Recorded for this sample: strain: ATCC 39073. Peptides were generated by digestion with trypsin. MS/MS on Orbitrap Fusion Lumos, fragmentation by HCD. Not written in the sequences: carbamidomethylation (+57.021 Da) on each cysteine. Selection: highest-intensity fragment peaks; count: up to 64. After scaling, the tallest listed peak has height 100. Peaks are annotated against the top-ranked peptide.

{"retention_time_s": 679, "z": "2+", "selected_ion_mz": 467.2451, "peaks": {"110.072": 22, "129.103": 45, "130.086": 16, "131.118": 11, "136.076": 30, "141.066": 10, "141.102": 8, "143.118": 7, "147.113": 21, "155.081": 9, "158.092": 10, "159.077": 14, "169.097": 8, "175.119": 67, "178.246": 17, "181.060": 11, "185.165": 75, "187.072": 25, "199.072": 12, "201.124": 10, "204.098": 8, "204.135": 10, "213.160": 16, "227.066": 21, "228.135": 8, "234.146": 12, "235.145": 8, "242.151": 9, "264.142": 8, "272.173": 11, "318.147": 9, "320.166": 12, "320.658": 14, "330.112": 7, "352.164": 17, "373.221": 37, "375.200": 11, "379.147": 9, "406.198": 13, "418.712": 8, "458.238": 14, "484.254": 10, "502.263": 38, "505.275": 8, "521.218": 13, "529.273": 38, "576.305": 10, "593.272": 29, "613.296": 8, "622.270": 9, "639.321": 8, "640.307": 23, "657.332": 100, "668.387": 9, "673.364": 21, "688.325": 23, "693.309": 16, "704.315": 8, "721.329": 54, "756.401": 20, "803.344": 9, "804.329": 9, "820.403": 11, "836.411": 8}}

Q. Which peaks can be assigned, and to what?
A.
ion	m/z
y1 +R	175.119
y3 +AE	375.200
y5 +AM[+15.9949]	593.272
y6 +Q	721.329
y7 +V	820.403
b2 +IV	213.160
y1-NH3	158.092
y5-CH4SO	529.273
y6-CH4SO	657.332
y6-H2O²⁺	352.164
y7-CH4SO	756.401
b6-NH3	613.296
a2	185.165
p-H2O²⁺	458.238

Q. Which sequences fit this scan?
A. IVQAM[+15.9949]AER
Match confidence: firm, 99%
Lower-ranked matches: none

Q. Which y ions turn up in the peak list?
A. y1, y3, y5, y6 and y7.